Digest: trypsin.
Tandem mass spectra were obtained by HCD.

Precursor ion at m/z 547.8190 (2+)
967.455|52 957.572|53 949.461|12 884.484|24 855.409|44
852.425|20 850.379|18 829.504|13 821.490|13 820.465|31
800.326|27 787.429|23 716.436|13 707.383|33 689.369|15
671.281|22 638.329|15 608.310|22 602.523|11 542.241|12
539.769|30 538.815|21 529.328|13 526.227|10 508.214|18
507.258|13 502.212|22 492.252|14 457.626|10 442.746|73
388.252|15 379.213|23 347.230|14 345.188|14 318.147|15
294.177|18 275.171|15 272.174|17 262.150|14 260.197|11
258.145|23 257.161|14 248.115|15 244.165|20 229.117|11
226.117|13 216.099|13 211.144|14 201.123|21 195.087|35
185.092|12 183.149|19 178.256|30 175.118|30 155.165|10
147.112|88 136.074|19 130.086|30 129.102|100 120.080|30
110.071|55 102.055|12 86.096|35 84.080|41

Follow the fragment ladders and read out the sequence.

A neutral mass of 1093.623 Da follows from the precursor at m/z 547.8190 with charge 2+.

y ladder from the C-terminus, baseline water + proton = 19.018:
y1 147.112: +128.094 = K
y2 275.171: +128.059 = Q
y3 388.252: +113.081 = L/I
y ion 716.436: +328.184 = an unresolved gap
y ion 829.504: +113.068 = L/I
y ion 957.572: +128.068 = a gap, perhaps Q, or A + G
From the final y ion to the full peptide (MH+): 137.06 = H

b fragments, read from the N-terminus, starting with one proton (1.007):
b2 195.087: +194.080 = a gap, perhaps G + H
b4 379.213: +184.126 = a gap, perhaps A + L/I
b5 507.258: +128.045 = Q
b6 608.310: +101.052 = T
b7 707.383: +99.073 = V
b8 820.465: +113.082 = L/I
Going from the last b ion to the whole peptide (MH+ minus water): 256.16 = a gap, perhaps K + Q

b 195.087 plus y 957.572 differs from the neutral mass plus two protons by 57.02 = G
b 195.087 plus y 829.504 differs from the neutral mass plus two protons by 71.05 = A

The peptide assignment is HGAIQTVLQK, for which the calculated mass is 1093.624 Da. The ladders do not distinguish L from I.

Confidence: 99%
What each peak is: 147.112 y1 +K | 275.171 y2 +Q | 388.252 y3 +L | 716.436 y6 +QTV | 829.504 y7 +I | 957.572 y9 +GA | 195.087 b2 +HG | 379.213 b4 +AI | 507.258 b5 +Q | 608.310 b6 +T | 707.383 b7 +V | 820.465 b8 +L | 129.102 y1-H2O | 130.086 y1-NH3 | 257.161 y2-H2O | 258.145 y2-NH3 | 248.115 b3-H2O | 689.369 b7-H2O | 345.188 b7-H2O²⁺ | 538.815 precursor-H2O²⁺ | 84.080 immonium K-NH3 | 86.096 immonium L/I | 110.071 immonium H